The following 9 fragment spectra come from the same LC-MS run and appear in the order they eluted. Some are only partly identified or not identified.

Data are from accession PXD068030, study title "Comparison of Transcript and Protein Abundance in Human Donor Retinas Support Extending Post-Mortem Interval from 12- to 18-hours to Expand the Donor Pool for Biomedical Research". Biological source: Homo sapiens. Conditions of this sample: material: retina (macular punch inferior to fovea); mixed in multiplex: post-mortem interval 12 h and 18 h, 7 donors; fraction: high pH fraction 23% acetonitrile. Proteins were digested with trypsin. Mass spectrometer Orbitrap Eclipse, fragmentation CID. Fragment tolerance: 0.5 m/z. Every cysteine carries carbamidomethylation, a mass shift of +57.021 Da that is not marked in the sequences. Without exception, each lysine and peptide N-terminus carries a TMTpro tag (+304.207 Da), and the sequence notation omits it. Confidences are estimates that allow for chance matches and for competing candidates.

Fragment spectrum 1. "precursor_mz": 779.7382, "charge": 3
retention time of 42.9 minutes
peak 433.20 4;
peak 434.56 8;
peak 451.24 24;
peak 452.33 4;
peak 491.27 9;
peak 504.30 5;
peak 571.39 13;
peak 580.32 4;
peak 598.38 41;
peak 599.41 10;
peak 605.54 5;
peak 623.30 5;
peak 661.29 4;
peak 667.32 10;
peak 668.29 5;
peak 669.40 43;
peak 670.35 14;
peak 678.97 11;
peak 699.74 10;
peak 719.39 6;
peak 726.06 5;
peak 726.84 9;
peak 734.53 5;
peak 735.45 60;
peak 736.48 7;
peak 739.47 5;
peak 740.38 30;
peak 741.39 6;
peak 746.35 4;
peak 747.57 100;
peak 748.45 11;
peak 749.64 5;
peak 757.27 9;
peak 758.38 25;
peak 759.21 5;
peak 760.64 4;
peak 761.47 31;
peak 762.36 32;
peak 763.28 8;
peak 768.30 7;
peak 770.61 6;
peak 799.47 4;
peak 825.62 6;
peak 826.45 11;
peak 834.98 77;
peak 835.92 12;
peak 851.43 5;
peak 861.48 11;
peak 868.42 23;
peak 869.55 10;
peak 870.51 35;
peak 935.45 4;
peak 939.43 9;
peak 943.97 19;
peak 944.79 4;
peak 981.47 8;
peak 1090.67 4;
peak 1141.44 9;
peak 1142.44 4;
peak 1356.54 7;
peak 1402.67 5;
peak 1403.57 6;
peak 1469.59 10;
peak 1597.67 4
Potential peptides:
- QAYTGNN(deam)SSQIQAAM(ox)K (0.80)
- QAYTGN(deam)NSSQIQAAM(ox)K (0.10)
The peaks do not settle the modification site.
Explained peaks, assuming the first:
* 834.98 = b13++
* 735.45 = b11++
* 669.40 = y3+
* 598.38 = y2+
* 870.51 = b14++
* 740.38 = y4+
* 451.24 = y1+
* 868.42 = y5+
* 943.97 = b15++ or y15-H2O++
* 670.35 = y3+ isotope
* 571.39 = b8++
* 861.48 = b14-H2O++
* 678.97 = b10++
* 1469.59 = b11+
* 599.41 = y2+ isotope
* 699.74 = y10++
* 667.32 = b3+
* 869.55 = y5+ isotope
* 491.27 = y6++
* 757.27 = y11++
* 726.84 = b11-H2O++ or b11-NH3++
* 1141.44 = b8+
* 939.43 = b6+
* 981.47 = y6+
* 1356.54 = b10+
* 768.30 = b4+
* 741.39 = y4+ isotope
* 504.30 = b2+
* 668.29 = b3+ isotope
* 851.43 = y5-NH3+
* 433.20 = b1+
* 580.32 = y2-H2O+
* 452.33 = y1+ isotope
* 799.47 = b12++
* 1142.44 = b8+ isotope
* 1597.67 = b12+

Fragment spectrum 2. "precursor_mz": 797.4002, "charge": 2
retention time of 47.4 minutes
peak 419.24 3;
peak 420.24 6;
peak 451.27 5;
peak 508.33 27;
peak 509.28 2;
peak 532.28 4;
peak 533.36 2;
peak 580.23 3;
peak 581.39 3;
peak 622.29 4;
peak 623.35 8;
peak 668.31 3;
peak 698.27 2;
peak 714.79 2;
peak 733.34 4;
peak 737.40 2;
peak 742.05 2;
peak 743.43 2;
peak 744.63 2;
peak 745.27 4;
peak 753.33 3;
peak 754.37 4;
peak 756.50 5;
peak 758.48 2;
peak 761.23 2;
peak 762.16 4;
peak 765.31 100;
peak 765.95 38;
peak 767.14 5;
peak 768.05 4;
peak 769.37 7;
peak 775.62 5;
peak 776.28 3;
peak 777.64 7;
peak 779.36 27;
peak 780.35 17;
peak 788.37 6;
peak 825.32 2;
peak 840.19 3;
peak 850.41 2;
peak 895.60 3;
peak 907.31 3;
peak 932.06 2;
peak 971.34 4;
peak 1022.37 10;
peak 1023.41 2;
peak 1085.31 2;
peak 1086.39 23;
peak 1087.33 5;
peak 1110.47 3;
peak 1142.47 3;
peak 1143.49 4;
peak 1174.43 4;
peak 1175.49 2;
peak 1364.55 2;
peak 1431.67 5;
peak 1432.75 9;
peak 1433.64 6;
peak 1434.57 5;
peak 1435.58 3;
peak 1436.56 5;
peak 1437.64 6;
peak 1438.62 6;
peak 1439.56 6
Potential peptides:
- DAMM(ox)AMN(deam)GK (0.90)
- DAM(ox)MAMN(deam)GK (0.05)
The peaks do not settle the modification site.
Explained peaks, assuming the first:
* 508.33 = y2+
* 1086.39 = b7+
* 623.35 = y3+
* 769.37 = b4+
* 420.24 = b1+
* 451.27 = y1+
* 1087.33 = b7+ isotope
* 754.37 = y4+
* 971.34 = b6+
* 1143.49 = b8+
* 622.29 = b3+
* 509.28 = y2+ isotope
* 737.40 = y4-NH3+

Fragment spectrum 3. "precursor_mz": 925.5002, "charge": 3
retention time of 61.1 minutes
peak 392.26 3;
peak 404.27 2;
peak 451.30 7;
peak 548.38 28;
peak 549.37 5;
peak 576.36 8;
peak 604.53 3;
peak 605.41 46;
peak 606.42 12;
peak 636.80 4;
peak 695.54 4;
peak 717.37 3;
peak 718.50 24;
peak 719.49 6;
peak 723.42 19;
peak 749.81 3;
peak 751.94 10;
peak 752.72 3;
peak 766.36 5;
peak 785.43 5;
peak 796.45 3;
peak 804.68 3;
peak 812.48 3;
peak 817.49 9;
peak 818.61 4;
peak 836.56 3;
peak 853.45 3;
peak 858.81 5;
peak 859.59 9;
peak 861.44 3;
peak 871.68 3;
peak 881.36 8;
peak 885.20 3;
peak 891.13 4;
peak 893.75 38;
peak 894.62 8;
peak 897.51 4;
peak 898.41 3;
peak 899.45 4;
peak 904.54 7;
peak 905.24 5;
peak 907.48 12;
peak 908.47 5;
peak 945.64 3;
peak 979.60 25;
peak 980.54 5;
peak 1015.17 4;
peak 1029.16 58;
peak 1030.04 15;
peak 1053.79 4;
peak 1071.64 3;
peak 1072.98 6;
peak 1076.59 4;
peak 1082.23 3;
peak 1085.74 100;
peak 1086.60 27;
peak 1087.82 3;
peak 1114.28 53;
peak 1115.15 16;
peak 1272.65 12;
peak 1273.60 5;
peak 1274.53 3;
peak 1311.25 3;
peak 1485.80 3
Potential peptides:
- VHVSEEGTEPEAM(ox)LQVLGPK (0.99)
Explained peaks:
* 1085.74 = b17++
* 1029.16 = b16++
* 1114.28 = b18++
* 605.41 = y3+
* 548.38 = y2+
* 979.60 = b15++
* 718.50 = y4+
* 606.42 = y3+ isotope
* 1272.65 = b9+
* 751.94 = y11++
* 817.49 = y5+
* 451.30 = y1+
* 719.49 = y4+ isotope
* 549.37 = y2+ isotope
* 1273.60 = b9+ isotope
* 636.80 = b9++
* 818.61 = y5+ isotope
* 1076.59 = b17-H2O++
* 945.64 = y6+
* 749.81 = b11++
* 1485.80 = y11-NH3+
* 404.27 = b1+

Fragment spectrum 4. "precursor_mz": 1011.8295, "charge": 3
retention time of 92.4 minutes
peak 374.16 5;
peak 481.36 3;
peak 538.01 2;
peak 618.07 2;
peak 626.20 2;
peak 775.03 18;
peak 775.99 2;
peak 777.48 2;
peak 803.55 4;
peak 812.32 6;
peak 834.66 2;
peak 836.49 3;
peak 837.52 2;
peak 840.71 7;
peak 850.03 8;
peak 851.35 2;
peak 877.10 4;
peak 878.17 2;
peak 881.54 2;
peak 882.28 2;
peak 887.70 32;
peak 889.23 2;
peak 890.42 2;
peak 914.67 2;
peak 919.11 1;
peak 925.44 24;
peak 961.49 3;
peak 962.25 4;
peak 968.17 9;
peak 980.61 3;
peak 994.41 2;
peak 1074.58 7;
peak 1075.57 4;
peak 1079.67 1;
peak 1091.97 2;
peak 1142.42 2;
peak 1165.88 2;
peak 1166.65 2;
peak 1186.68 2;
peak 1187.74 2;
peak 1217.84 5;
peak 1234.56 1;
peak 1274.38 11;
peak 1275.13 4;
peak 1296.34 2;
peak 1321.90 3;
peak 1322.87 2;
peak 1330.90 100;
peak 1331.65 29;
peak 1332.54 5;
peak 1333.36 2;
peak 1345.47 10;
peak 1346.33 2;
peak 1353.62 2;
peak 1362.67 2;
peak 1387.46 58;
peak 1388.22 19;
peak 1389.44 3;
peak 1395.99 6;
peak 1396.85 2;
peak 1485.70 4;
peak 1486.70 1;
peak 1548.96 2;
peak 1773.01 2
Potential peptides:
- ETGANLAICQWGFDDEANHLLLQN (0.99)
Explained peaks:
* 1330.90 = b21++
* 1387.46 = b22++
* 887.70 = b21+++
* 925.44 = b14-H2O++
* 775.03 = b11++
* 1274.38 = b20++
* 1345.47 = b10-NH3+
* 1074.58 = b8+
* 1217.84 = b19++
* 374.16 = y3+
* 803.55 = b12++
* 1075.57 = b8+ isotope
* 877.10 = b13++
* 1485.70 = y13+
* 836.49 = y14++
* 481.36 = b7++
* 980.61 = y16++
* 961.49 = b7+
* 890.42 = b6+
* 1346.33 = b10-NH3+ isotope
* 1486.70 = y13+ isotope

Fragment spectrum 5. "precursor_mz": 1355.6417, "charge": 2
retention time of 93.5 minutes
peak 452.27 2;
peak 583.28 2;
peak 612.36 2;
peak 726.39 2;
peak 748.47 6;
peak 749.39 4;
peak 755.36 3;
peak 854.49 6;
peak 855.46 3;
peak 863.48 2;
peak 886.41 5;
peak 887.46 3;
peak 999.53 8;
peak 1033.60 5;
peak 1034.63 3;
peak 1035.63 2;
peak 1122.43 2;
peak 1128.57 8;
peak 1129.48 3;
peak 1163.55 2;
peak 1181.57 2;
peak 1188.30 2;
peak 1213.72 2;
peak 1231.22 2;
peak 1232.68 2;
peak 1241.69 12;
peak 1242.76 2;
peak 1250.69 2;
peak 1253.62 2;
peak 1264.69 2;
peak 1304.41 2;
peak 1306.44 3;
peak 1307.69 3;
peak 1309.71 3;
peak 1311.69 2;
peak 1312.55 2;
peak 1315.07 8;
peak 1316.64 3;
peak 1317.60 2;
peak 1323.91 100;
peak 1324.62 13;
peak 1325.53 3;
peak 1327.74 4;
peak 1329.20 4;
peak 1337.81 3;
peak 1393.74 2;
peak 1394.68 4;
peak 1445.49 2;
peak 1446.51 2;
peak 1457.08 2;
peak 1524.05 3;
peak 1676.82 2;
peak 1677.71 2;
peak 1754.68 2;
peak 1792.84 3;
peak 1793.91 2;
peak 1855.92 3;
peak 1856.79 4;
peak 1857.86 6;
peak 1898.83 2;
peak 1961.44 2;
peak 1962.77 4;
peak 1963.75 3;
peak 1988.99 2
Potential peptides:
- FCLEGM(ox)EESGSEGLDELIFAR picked at isotope +1 (0.90)
Explained peaks:
* 748.47 = y6+
* 854.49 = b4+
* 1033.60 = y9+
* 749.39 = y6+ isotope
* 1034.63 = y9+ isotope
* 1316.64 = b8+
* 855.46 = b4+ isotope
* 1855.92 = y17+
* 1393.74 = y13+
* 1677.71 = b12+ isotope
* 1676.82 = b12+
* 612.36 = b2+
* 863.48 = y7+
* 1317.60 = b8+ isotope
* 452.27 = b1+

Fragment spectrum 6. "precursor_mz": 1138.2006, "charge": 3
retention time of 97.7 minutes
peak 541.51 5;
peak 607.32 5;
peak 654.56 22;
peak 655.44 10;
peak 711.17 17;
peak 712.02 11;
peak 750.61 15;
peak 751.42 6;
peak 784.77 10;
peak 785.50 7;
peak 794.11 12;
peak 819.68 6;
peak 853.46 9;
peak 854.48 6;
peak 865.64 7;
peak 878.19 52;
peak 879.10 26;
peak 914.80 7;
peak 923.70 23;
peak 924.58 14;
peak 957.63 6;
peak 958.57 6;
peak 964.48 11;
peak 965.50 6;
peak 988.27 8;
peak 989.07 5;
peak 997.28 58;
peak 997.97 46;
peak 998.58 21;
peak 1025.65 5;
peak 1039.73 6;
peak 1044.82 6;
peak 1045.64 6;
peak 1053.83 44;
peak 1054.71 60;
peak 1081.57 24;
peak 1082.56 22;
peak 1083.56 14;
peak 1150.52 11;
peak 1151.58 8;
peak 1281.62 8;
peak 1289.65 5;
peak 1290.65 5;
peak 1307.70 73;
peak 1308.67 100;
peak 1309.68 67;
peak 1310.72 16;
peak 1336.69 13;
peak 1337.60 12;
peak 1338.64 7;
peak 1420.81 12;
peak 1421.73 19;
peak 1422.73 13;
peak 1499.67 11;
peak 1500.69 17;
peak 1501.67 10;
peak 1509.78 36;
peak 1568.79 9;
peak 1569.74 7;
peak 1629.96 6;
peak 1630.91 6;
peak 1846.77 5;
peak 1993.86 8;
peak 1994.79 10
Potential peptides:
- VDSDDQWGEYSCVFLPEPMGTANIQLH (0.90)
Explained peaks:
* 1308.67 = a9+ or b20++
* 1307.70 = y12+
* 997.28 = b14++
* 1053.83 = b15++
* 1081.57 = y10+
* 923.70 = b13++
* 654.56 = y12++
* 711.17 = y13++
* 750.61 = b10++
* 1336.69 = b9+
* 1420.81 = y13+
* 1337.60 = b9+ isotope
* 794.11 = b11++
* 964.48 = b6+
* 1499.67 = b10+
* 1150.52 = b7+
* 784.77 = y14++
* 1568.79 = b11-H2O+
* 853.46 = y8+
* 1151.58 = b7+ isotope
* 988.27 = b14-H2O++
* 854.48 = y8+ isotope
* 957.63 = y17++
* 1044.82 = b15-H2O++
* 965.50 = b6+ isotope
* 607.32 = y5-NH3+
* 541.51 = y10++

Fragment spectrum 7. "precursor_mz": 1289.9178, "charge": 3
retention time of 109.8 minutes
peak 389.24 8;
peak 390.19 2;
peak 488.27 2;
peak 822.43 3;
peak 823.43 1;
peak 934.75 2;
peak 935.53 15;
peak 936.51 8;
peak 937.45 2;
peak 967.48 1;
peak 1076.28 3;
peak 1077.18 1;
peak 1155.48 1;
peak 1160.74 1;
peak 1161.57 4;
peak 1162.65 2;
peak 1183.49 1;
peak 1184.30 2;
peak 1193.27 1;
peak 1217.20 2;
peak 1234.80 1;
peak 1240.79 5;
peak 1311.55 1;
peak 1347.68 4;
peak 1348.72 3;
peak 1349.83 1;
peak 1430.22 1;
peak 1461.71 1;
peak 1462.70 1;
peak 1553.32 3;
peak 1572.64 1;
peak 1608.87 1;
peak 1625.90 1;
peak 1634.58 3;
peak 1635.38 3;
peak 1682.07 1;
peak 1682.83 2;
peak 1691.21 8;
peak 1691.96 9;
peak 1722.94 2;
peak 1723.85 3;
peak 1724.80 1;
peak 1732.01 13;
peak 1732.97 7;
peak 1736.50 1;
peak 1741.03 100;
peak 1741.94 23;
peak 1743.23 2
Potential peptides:
- CVEELPEWNFDGSSTLQSEGSNSDMYLVPAAM (0.90)
Explained peaks:
* 935.53 = b5+
* 1691.21 = b27++
* 389.24 = y4+
* 936.51 = b5+ isotope
* 1161.57 = b7+
* 1347.68 = b8+
* 1348.72 = b8+ isotope
* 1634.58 = b26++
* 822.43 = b4+
* 1076.28 = b16-H2O++
* 1723.85 = b11+
* 1682.83 = y16-NH3+
* 390.19 = y4+ isotope
* 1162.65 = b7+ isotope
* 1461.71 = b9+
* 823.43 = b4+ isotope
* 1724.80 = b11+ isotope
* 1462.70 = b9+ isotope

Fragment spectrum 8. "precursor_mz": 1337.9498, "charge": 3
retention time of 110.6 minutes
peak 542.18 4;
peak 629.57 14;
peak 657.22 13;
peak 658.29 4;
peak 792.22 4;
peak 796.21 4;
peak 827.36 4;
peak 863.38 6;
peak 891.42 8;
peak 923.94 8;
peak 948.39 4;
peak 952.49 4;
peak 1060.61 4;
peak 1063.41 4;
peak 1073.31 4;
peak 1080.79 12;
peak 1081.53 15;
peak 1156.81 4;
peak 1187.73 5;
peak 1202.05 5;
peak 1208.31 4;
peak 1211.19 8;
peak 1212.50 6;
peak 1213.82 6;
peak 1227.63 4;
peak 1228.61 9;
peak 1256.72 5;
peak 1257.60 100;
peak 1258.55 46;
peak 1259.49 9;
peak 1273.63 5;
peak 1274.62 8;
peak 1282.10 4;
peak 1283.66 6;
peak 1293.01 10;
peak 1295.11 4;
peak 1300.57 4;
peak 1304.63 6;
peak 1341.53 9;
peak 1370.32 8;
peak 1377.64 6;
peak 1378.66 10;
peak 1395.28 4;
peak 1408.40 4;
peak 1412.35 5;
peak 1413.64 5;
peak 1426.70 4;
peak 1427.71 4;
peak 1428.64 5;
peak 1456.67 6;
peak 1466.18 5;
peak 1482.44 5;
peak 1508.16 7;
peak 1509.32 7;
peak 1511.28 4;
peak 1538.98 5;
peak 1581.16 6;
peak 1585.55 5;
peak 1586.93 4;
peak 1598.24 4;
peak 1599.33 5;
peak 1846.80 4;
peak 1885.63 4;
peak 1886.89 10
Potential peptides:
- AAGDDEAM(ox)FIDENFCTALEYGLPPTAGWGMGIDR picked at isotope +1 (0.90)
Explained peaks:
* 1257.60 = y12+
* 1258.55 = y12+ isotope
* 1081.53 = b8+
* 629.57 = y12++
* 1080.79 = b17-H2O++
* 1293.01 = b20++
* 1886.89 = y18-NH3+
* 1228.61 = b9+
* 1341.53 = b10+
* 1211.19 = b19++
* 891.42 = y8+
* 1456.67 = b11+
* 1283.66 = b20-H2O++
* 863.38 = b6+
* 1377.64 = b22++
* 1213.82 = y22++
* 1585.55 = b12+
* 1428.64 = a11+
* 1202.05 = b19-H2O++
* 952.49 = y18++
* 1846.80 = b14+

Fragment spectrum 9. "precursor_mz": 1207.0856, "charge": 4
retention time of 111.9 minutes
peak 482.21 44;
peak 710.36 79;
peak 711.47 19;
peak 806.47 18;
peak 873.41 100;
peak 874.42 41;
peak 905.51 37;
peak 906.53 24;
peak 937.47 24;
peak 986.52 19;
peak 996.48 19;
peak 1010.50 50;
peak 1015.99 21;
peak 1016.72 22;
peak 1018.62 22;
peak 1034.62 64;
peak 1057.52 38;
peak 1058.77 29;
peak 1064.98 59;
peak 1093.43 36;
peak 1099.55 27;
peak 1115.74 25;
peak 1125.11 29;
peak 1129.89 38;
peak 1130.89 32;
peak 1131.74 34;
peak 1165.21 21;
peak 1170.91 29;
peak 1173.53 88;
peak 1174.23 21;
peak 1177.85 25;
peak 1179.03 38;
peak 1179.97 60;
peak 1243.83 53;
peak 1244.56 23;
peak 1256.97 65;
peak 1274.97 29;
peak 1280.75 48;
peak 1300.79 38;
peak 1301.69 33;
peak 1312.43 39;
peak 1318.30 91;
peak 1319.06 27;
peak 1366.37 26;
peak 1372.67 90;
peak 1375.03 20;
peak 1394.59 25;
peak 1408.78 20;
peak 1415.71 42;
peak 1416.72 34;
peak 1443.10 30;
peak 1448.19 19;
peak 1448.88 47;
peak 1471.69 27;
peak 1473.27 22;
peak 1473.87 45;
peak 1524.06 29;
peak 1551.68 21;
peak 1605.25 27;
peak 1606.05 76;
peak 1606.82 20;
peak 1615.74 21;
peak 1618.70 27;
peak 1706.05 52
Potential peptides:
- VSDTVVEPYNATLSVHQLVENTDETYSIDNEALYDICFR picked at isotope +1 (0.85)
Explained peaks:
* 873.41 = y6+
* 710.36 = y5+
* 1034.62 = b7+
* 1243.83 = b20++
* 482.21 = y3+
* 1415.71 = y11+
* 874.42 = y6+ isotope
* 1179.03 = b19++
* 1300.79 = b21++
* 1129.89 = b18++
* 1057.52 = y8+
* 905.51 = b6+
* 1416.72 = y11+ isotope
* 1131.74 = b8+
* 1524.06 = b25++
* 1605.25 = b26++
* 1177.85 = y30+++
* 906.53 = b6+ isotope
* 1473.27 = b24++ or y24++
* 1615.74 = y13+
* 1408.78 = b10+ or b23++
* 711.47 = y5+ isotope
* 986.52 = y7+
* 806.47 = b5+